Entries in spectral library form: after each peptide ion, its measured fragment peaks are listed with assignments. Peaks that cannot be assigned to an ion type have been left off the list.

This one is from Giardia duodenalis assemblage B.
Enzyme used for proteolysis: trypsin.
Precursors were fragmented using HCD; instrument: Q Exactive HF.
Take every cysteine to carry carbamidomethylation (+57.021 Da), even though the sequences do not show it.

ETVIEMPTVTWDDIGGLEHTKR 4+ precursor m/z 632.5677
(175.119; 266) = y1
(181.097; 220) = internal PT-H2O
(185.165; 214) = internal VI-CO
(199.108; 152) = internal PT
(201.124; 165) = internal TV
(213.086; 273) = b2-H2O
(213.159; 165) = internal VI
(215.139; 149) = internal IE-CO
(243.134; 524) = internal IE
(260.138; 259) = internal TW-CO
(288.133; 236) = internal TW
(312.155; 415) = b3-H2O
(399.223; 134) = internal PTVT
(404.260; 148) = y3
(417.138; 200) = internal WDD
(425.239; 270) = b4-H2O
(449.250; 223) = y8^2
(505.790; 381) = y9^2
(518.186; 147) = internal TWDD
(541.320; 269) = y4
(554.284; 294) = b5-H2O
(563.303; 256) = y10^2
(572.287; 152) = b5
(620.818; 704) = y11^2
(670.365; 224) = y5
(685.323; 158) = b6-H2O
(703.331; 135) = b6
(705.343; 155) = y12-NH3^2
(713.853; 554) = y12^2
(764.382; 634) = y13^2
(813.907; 188) = y14^2
(840.469; 215) = y7
(864.438; 167) = y15^2
(897.489; 1000) = y8
(903.955; 195) = y16-H2O^2
(1010.571; 215) = y9
(1125.601; 186) = y10
(1240.620; 267) = y11
Confidence: very strong, 99%

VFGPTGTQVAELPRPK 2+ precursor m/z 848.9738
(120.080; 331) = F immonium
(129.102; 334) = y1-H2O
(147.112; 179) = y1
(219.149; 264) = a2
(497.319; 545) = y4
(610.401; 365) = y5
(697.398; 499) = y13^2
(716.895; 375) = y14-H2O^2
(725.903; 1000) = y14^2
(799.437; 354) = y15^2
(810.484; 655) = y7
(909.547; 487) = y8
(1037.614; 350) = y9
(1138.637; 205) = y10
(1195.682; 397) = y11
(1450.782; 177) = y14
Confidence: very strong, 99%

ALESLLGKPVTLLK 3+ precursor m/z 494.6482
(129.102; 557) = y1-H2O
(130.086; 203) = y1-NH3
(147.113; 282) = y1
(157.134; 1000) = a2
(169.133; 48) = internal PV-CO
(173.128; 105) = internal SL-CO
(183.112; 40) = internal SL-H2O
(185.128; 294) = b2
(186.124; 122) = internal GK
(187.144; 30) = y3^2
(197.129; 46) = internal PV
(199.071; 101) = internal ES-H2O
(199.181; 63) = internal LL-CO
(201.123; 97) = internal SL
(215.139; 91) = internal TL
(217.082; 93) = internal ES
(227.176; 45) = internal LL
(242.186; 51) = y2-H2O
(243.135; 47) = internal LE
(260.197; 132) = y2
(280.166; 32) = internal PVT-H2O
(298.177; 39) = internal PVT
(299.210; 42) = internal LGK
(312.155; 184) = internal LES-H2O
(330.166; 113) = internal LES
(335.729; 32) = y6^2
(373.279; 37) = y3
(411.261; 60) = internal PVTL
(474.330; 79) = y4
(484.828; 99) = y9^2
(524.345; 48) = internal PVTLL
(541.371; 46) = y10^2
(584.887; 146) = y11^2
(640.404; 124) = y12-H2O^2
(649.409; 230) = y12^2
(670.451; 292) = y6
(705.951; 43) = y13^2
(855.568; 277) = y8
(968.655; 116) = y9
Confidence: very strong, 99%

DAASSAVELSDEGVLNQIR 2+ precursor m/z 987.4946
(159.077; 116) = a2
(175.119; 310) = y1
(187.071; 179) = b2
(229.118; 53) = internal VE
(230.114; 49) = a3
(258.109; 236) = b3
(288.203; 150) = y2
(317.145; 59) = a4
(327.129; 166) = b4-H2O
(345.138; 110) = b4
(414.160; 149) = b5-H2O
(416.264; 123) = y3
(485.197; 303) = b6-H2O
(503.210; 299) = b6
(530.304; 311) = y4
(584.265; 96) = b7-H2O
(602.281; 150) = b7
(643.390; 360) = y5
(713.307; 60) = b8-H2O
(731.320; 133) = b8
(742.452; 67) = y6
(799.482; 362) = y7
(844.402; 73) = b9
(928.517; 287) = y8
(1043.548; 404) = y9
(1130.581; 1000) = y10
(1243.663; 602) = y11
(1354.702; 147) = y12-H2O
(1355.687; 65) = y12-NH3
(1372.706; 841) = y12
(1453.752; 57) = y13-H2O
(1471.771; 476) = y13
(1542.823; 167) = y14
(1629.828; 94) = y15
Confidence: very strong, 99%

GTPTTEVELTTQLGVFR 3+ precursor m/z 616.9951
(131.081; 141) = a2
(159.077; 255) = b2
(175.119; 312) = y1
(305.159; 79) = y2-NH3
(322.186; 206) = y2
(421.255; 125) = y3
(429.198; 236) = internal PTTE
(478.276; 1000) = y4
(528.266; 158) = internal PTTEV
(591.361; 645) = y5
(657.305; 302) = internal PTTEVE
(702.389; 116) = y6-NH3
(719.418; 366) = y6
(797.361; 87) = b8-H2O
(820.468; 425) = y7
(896.461; 465) = y16^2
(921.506; 307) = y8
(1034.580; 102) = y9
(1163.628; 101) = y10
Confidence: very strong, 99%